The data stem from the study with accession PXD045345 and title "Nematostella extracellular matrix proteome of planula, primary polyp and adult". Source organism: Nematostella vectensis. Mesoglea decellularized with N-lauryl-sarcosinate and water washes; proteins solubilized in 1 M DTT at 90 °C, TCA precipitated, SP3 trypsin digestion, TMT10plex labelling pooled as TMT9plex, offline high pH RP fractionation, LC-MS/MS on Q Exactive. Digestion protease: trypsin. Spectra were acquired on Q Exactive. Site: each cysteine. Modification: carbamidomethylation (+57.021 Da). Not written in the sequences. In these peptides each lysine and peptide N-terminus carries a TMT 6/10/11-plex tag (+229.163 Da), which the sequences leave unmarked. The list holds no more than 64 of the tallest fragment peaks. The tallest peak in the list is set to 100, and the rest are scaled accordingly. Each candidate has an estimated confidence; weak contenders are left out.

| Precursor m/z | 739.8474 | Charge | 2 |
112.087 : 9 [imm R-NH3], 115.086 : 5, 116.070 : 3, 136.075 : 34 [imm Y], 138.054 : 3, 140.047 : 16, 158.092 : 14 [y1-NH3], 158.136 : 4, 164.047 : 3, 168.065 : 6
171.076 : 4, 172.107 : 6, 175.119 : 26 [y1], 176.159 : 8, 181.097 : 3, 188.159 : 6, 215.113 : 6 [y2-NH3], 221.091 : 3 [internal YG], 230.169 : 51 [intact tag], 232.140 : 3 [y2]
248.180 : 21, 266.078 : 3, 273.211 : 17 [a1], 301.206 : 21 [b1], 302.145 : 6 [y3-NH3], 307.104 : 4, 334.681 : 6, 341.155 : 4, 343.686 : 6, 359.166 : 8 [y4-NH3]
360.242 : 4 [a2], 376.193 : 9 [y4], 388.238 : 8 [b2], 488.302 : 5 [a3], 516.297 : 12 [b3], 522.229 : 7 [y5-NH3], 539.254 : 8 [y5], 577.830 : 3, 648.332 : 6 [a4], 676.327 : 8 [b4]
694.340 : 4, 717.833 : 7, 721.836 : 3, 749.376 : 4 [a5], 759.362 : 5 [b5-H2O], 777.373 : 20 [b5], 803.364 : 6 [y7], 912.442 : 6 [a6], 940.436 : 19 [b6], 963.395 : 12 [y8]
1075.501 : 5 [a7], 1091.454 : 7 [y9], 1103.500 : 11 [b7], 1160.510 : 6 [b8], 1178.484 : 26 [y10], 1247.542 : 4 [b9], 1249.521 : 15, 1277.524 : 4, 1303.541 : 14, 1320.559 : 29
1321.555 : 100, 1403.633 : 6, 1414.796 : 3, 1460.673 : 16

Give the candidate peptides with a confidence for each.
{"ASQCTYYGSGR": 0.99}

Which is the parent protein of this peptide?
Folate receptor-like domain-containing protein (NEMVEDRAFT_v1g239793, A7RPJ5), residues 30 to 40.